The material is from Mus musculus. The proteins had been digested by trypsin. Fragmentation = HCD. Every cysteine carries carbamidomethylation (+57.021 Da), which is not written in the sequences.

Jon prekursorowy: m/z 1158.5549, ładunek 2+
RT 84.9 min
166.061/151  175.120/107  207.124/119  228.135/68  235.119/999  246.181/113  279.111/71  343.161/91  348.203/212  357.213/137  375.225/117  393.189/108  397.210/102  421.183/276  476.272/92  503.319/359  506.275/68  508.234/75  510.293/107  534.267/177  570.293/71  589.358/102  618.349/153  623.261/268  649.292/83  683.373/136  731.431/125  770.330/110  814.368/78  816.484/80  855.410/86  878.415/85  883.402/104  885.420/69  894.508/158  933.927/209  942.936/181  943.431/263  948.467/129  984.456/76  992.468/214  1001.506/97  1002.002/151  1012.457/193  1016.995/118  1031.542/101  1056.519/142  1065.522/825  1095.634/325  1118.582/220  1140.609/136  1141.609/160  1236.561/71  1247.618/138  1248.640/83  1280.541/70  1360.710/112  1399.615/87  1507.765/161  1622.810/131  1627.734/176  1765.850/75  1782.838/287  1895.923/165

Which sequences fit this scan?
ADPHLCDFLESHYLDKEVK (near certain)

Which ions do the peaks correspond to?
internal-PH-28: 207.124
internal-PH: 235.119
y2: 246.181
internal-PHL: 348.203
y3-18: 357.213
y3: 375.225
a4: 393.189
b4: 421.183
y4: 503.319
a5: 506.275
internal-PHLC: 508.234
b5: 534.267
y5: 618.349
internal-PHLCD: 623.261
y6: 731.431
internal-PHLCDF: 770.330
y14-17^2+: 883.402
y15^2+: 948.467
y16^2+: 1016.995
y8: 1031.542
y17-18^2+: 1056.519
y17^2+: 1065.522
y9: 1118.582
y10: 1247.618
y11: 1360.710
y12: 1507.765
y13: 1622.810
y14: 1782.838
y15: 1895.923

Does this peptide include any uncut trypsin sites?
1: after K16.

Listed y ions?
y2, y3, y4, y5, y6, y8, y9, y10, y11, y12, y13, y14, y15, y16 and y17.

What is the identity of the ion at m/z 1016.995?
You are looking at y16^2+ at m/z 1016.995, which corresponds to the last 16 residues (HLCDFLESHYLDKEVK), charge 2+.